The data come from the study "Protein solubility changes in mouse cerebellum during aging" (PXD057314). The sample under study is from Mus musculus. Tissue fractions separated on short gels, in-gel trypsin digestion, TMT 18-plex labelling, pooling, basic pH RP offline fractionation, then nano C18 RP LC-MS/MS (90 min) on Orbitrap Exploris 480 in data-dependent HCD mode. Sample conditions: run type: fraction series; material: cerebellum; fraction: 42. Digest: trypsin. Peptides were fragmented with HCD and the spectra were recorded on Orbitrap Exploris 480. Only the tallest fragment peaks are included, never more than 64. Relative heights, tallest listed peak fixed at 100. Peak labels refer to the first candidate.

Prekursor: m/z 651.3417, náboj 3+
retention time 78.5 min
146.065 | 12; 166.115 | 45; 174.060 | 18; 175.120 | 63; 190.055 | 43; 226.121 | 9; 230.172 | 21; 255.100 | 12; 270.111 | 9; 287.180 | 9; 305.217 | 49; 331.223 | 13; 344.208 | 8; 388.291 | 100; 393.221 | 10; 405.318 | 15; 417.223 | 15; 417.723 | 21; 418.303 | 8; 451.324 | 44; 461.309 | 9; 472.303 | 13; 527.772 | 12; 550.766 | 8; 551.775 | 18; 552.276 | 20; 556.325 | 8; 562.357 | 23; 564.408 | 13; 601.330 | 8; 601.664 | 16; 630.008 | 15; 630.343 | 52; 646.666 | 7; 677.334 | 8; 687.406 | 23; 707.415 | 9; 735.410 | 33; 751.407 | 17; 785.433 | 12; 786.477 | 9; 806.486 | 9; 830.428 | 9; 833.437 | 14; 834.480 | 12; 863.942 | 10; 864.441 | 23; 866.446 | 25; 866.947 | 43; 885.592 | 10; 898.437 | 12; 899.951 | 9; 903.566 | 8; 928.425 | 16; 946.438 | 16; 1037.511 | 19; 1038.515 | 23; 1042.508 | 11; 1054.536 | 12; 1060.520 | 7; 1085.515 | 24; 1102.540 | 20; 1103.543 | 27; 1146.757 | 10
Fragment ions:
175.12: y1 +R
331.22: y2 +R
166.12: y2++
287.18: y4++ +IE
833.44: y6 +ME
417.22: y6++
1102.54: y9 +PGD
551.78: y9++
190.06: b1 +(+42.01)-M(+15.99)
751.41: b3 +EK(+304.21)
556.33: y4-NH3
1085.52: y9-NH3
255.10: b2-CH4SO
687.41: b3-CH4SO
786.48: b4-CH4SO
630.01: p-CH4SO+++
270.11: internal PGD
305.22: intact tag
552.28: y9++ isotope
1103.54: y9 isotope
Putative peptide: (+42.01)-M(+15.99)EK(+304.21)VPGDMEIERR
Confidence in the match: confident
Chemical formula: C75[13C]7H139N21[15N]2O27S2
Share of listed intensity explained: 37%
Bond coverage: 7 of 12
Taxon: Mus musculus
Measured neutral mass: 1951.003 Da